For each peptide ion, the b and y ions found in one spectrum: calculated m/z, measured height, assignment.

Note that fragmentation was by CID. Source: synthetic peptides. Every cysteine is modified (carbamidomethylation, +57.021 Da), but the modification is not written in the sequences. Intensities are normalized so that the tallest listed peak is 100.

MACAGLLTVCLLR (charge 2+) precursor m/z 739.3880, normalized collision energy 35
288.203,3 <y2>
363.116,4 <b3>
381.221,1 <y6++>
401.287,2 <y3>
434.153,4 <b4>
491.174,3 <b5>
494.305,2 <y8++>
558.334,3 <y10++>
561.318,17 <y4>
604.258,100 <b6>
638.349,16 <y11++>
660.386,12 <y5>
673.868,5 <y12++>
717.342,21 <b7>
761.434,23 <y6>
818.390,5 <b8>
874.518,20 <y7>
917.458,3 <b9>
987.602,9 <y8>
1044.623,10 <y9>
1077.489,1 <b10>
1115.661,6 <y10>
1190.573,5 <b11>
1275.691,2 <y11>
1303.657,5 <b12>

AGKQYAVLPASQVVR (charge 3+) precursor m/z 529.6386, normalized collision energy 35
175.119,5 <y1>
187.132,1 <y3++>
251.161,1 <y4++>
257.161,2 <b3>
274.187,4 <y2>
294.677,1 <y5++>
310.164,1 <b6++>
330.195,1 <y6++>
359.698,9 <b7++>
373.256,6 <y3>
378.722,100 <y7++>
385.219,2 <b4>
416.240,78 <b8++>
435.264,26 <y8++>
464.766,6 <b9++>
500.285,11 <b10++>
501.314,9 <y4>
520.317,12 <y10++>
543.801,3 <b11++>
548.283,1 <b5>
588.346,10 <y5>
601.848,1 <y11++>
607.830,5 <b12++>
619.320,5 <b6>
657.364,18 <b13++>
659.383,6 <y6>
706.898,17 <b14++>
718.388,24 <b7>
756.436,94 <y7>
758.436,6 <y14++>
831.472,48 <b8>
869.520,3 <y8>
928.525,1 <b9>
968.589,1 <y9>
999.562,1 <b10>
1086.594,1 <b11>

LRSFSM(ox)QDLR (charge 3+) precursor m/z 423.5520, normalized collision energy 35
135.600,1 <b2++>
175.119,10 <y1>
179.116,1 <b3++>
202.119,1 <y3++>
252.650,1 <b4++>
266.148,10 <y4++>
270.192,7 <b2>
288.203,52 <y2>
296.166,5 <b5++>
339.666,23 <y5++>
357.224,4 <b3>
369.684,61 <b6++>
383.182,18 <y6++>
403.230,53 <y3>
433.713,14 <b7++>
491.227,54 <b8++>
500.232,7 <y8++>
504.293,72 <b4>
531.289,100 <y4>
547.769,7 <b9++>
578.282,5 <y9++>
591.325,29 <b5>
678.324,6 <y5>
738.360,10 <b6>
765.356,1 <y6>
981.446,1 <b8>

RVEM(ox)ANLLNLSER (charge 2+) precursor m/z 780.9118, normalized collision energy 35
256.177,13 <b2>
304.162,8 <y2>
359.171,2 <b6++>
366.206,1 <y6++>
385.219,100 <b3>
391.194,10 <y3>
415.713,6 <b7++>
422.748,1 <y7++>
472.255,3 <b8++>
504.278,16 <y4>
515.288,2 <y9++>
529.277,4 <b9++>
532.255,9 <b4>
585.819,18 <b10++>
588.806,2 <y10++>
603.292,8 <b5>
618.321,16 <y5>
629.335,2 <b11++>
653.327,14 <y11++>
693.856,3 <b12++>
717.335,23 <b6>
731.405,56 <y6>
830.419,39 <b7>
844.489,22 <y7>
943.503,49 <b8>
958.532,22 <y8>
1029.569,35 <y9>
1057.546,41 <b9>
1170.630,38 <b10>
1176.604,77 <y10>
1257.662,15 <b11>
1305.647,17 <y11>
1386.705,82 <b12>
1404.715,28 <y12>